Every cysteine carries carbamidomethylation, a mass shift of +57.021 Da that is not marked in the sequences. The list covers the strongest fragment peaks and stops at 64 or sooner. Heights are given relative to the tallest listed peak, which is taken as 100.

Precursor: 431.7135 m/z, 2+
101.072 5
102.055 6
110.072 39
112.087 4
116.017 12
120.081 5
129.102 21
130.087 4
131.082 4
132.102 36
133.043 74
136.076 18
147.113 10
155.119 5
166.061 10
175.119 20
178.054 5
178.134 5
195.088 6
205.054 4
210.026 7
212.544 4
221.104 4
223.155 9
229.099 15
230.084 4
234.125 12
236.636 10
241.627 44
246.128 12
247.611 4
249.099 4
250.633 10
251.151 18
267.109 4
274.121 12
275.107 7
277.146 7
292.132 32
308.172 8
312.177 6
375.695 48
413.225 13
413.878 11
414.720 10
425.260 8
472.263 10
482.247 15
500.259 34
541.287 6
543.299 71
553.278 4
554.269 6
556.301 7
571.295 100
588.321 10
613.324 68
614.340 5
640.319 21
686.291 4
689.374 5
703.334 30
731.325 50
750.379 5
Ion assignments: {"132.102": "y_1 +I", "292.132": "y_2 +C", "413.225": "b_3 +RQQ", "500.259": "b_4 +S", "250.633": "b_4 2+", "571.295": "b_5 +A", "731.325": "b_6 +C", "274.121": "y_2-H2O", "482.247": "b_4-H2O", "241.627": "b_4-H2O 2+", "553.278": "b_5-H2O", "554.269": "b_5-NH3", "277.146": "b_5-H2O 2+", "472.263": "a_4", "543.299": "a_5", "703.334": "a_6", "101.072": "imm Q", "112.087": "imm R-NH3", "133.043": "imm C(cam)"}
Best candidate: RQQSACI - 0.85
Mods: only the fixed ones
Theoretical neutral mass: 861.4127 Da
Mass error: -0.3 ppm
Explained intensity: 52%
Bonds covered: 4 of 6
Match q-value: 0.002
From protein: Signal transducer and activator of transcription 1-alpha/beta (STAT1, P42224)
Protein's organism: Homo sapiens
Termini: one end was not made by the enzyme

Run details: Cleavage enzyme: trypsin. MS/MS on Q Exactive, fragmentation by HCD.